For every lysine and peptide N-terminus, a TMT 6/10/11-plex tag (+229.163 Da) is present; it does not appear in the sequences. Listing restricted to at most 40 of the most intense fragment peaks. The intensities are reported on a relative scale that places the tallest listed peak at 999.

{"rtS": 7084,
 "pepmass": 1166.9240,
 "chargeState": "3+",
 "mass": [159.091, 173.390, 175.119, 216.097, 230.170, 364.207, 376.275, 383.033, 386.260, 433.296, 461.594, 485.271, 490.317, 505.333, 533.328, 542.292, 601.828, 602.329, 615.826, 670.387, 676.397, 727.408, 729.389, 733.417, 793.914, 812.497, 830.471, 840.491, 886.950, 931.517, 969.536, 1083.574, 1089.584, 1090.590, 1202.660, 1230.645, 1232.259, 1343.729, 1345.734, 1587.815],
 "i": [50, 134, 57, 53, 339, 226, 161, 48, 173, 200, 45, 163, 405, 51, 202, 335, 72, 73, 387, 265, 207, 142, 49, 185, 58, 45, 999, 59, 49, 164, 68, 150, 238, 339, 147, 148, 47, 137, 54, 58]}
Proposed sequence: GVFHGLENFINEANYM(ox)SQIGTTPGWGGK
Est. probability: 99%
Modifications: oxidation on M16; Elemental formula: C152[13C]8H238N38[15N]2O46S; Calculated mass: 3497.7444 Da; Share of listed intensity explained: 86%; Organism: Drosophila melanogaster; Neutral mass: 3497.750 Da
Marked peaks: 376.28 -> y1, 433.30 -> y2, 490.32 -> y3, 676.40 -> y4, 733.42 -> y5, 830.47 -> y6, 931.52 -> y7, 1089.58 -> y9, 1202.66 -> y10, 386.26 -> b2, 533.33 -> b3, 670.39 -> b4, 727.41 -> b5, 364.21 -> b5²⁺, 840.49 -> b6, 969.54 -> b7, 485.27 -> b7²⁺, 1083.57 -> b8, 542.29 -> b8²⁺, 1230.65 -> b9, 615.83 -> b9²⁺, 1343.73 -> b10, 729.39 -> b11²⁺, 793.91 -> b12²⁺, 505.33 -> a3, 812.50 -> a6, 216.10 -> int(SQ), 159.09 -> imm W, 230.17 -> intact tag

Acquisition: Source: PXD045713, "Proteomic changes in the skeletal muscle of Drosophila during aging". Species: Drosophila melanogaster. Sample details: run type: fraction series; strain: w1118; material: thorax (skeletal muscle), male; mixed conditions: age 1 week and 8 weeks; fraction: 7. Proteolytic enzyme: trypsin. Fragmentation: HCD; instrument: Orbitrap Fusion.